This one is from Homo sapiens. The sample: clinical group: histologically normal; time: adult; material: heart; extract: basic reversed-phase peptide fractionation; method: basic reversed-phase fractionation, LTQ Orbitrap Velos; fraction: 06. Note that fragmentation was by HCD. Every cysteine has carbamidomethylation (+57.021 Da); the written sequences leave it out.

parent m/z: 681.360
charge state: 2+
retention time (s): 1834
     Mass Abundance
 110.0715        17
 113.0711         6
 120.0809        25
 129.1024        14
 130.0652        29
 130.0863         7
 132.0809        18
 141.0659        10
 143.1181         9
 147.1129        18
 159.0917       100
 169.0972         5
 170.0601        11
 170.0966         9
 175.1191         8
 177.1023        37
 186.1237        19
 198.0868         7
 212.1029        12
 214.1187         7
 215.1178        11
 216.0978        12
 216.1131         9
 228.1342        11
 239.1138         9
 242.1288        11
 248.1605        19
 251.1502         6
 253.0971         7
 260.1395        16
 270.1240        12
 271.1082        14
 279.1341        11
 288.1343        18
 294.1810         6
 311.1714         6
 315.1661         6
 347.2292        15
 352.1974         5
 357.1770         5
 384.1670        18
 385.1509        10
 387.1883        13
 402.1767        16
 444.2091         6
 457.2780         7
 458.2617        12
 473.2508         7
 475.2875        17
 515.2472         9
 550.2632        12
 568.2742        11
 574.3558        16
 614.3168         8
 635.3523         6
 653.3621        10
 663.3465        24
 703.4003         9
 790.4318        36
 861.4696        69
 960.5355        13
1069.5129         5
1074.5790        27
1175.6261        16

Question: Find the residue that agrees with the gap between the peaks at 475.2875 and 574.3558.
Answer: With a residue mass of 99.0684, valine (V) matches the gap of 99.0683.

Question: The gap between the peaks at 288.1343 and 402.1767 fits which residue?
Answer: Spacing 114.0424 -> asparagine (N), residue mass 114.0429.

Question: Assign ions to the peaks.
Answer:
- y1, 147.1129
- y2, 248.1605
- y3, 347.2292
- y4, 475.2875
- y5, 574.3558
- y6, 703.4003
- y7, 790.4318
- y8, 861.4696
- y9, 960.5355
- y10, 1074.5790
- y11, 1175.6261
- b2, 288.1343
- b3, 402.1767
- y1-H2O, 129.1024
- y1-NH3, 130.0863
- y4-H2O, 457.2780
- y4-NH3, 458.2617
- b2-H2O, 270.1240
- b3-H2O, 384.1670
- b3-NH3, 385.1509
- a2, 260.1395
- internal-NV-CO, 186.1237
- internal-TN-H2O, 198.0868
- internal-NV, 214.1187
- internal-TN, 216.0978
- internal-VQ, 228.1342
- internal-TNV, 315.1661
- internal-EVQ, 357.1770
- internal-VASE, 387.1883
- internal-SEVQ, 444.2091
- W immonium, 159.0917

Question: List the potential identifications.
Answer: WTNVASEVQVTK (confidence 99%)